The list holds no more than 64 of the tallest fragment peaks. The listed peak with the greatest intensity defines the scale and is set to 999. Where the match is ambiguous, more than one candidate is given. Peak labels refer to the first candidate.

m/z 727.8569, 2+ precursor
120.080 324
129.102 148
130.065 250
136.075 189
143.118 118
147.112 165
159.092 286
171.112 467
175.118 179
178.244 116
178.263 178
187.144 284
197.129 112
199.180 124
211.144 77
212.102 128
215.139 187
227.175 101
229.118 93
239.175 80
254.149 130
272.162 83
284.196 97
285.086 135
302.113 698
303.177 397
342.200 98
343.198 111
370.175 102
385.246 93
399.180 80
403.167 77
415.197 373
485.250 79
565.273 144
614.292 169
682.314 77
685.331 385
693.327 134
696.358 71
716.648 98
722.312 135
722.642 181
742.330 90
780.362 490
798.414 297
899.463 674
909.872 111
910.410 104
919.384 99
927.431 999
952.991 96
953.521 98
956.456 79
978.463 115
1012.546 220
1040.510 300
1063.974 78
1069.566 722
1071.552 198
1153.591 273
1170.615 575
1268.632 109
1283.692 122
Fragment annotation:
  120.080 Imm-F
  159.092 Imm-W
  175.118 y1
  302.113 b2
  303.177 y2
  342.200 int. DLL
  415.197 b3
  565.273 y4
  693.327 y5
  780.362 y6
  910.410 y7-17
  927.431 y7
  1040.510 y8
  1153.591 y9
  1268.632 y10
What it could be:
- WDLLFSQFDQR: 99%
PTMs: none; Precursor mass error: +0.2 ppm; Share of listed intensity explained: 37%; Residues whose order the peaks leave open: F8-D9

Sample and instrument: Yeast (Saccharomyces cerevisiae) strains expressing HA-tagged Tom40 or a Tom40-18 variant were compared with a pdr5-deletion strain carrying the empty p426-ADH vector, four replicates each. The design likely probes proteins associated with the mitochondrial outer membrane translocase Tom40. The sample: organism: Saccharomyces cerevisiae. The proteins underwent trypsin digestion. The peptide ions were fragmented by HCD.